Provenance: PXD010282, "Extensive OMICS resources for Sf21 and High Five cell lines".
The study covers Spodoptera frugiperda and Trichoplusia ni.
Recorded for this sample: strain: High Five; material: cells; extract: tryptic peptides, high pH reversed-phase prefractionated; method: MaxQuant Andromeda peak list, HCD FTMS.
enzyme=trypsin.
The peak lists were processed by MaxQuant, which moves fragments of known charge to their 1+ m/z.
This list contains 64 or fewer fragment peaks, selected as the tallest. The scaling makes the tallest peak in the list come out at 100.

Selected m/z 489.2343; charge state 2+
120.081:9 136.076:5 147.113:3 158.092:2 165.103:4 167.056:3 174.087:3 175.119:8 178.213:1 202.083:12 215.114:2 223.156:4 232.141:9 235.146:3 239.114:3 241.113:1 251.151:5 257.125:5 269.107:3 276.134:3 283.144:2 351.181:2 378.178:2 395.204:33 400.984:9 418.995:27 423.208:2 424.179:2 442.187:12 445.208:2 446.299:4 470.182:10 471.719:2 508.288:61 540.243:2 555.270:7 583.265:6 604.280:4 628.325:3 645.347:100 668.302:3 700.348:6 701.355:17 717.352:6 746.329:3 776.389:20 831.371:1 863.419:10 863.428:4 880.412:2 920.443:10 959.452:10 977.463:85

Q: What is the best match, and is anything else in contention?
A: GGSMHLYGR 0.99

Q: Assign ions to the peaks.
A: {"175.119": "y1+", "232.141": "y2+", "395.204": "y3+", "508.288": "y4+", "645.347": "y5+", "776.389": "y6+", "863.419": "y7+", "920.443": "y8+", "202.083": "b3+", "470.182": "b5+", "583.265": "b6+", "746.329": "b7+", "158.092": "y1-NH3+", "215.114": "y2-NH3+", "378.178": "y3-NH3+", "628.325": "y5-NH3+", "423.208": "y7-H2O++", "174.087": "a3+", "442.187": "a5+", "555.270": "a6+", "977.463": "p+", "223.156": "internal HL-CO", "241.113": "internal MH-CO", "251.151": "internal HL", "269.107": "internal MH", "136.076": "immonium Y"}

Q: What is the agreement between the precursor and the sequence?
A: Taking 489.2347 as the calculated m/z, the error equals -0.9 ppm.

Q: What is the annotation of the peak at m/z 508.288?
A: m/z 508.288 is assigned as y4+, that is, the last 4 residues (LYGR), charge 1+.

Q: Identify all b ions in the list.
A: b3, b5, b6 and b7.

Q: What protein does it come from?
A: Pyruvate dehydrogenase E1 component subunit alpha (LOC113499844, A0A7E5W6S4, Trichoplusia ni), residues 154 to 162.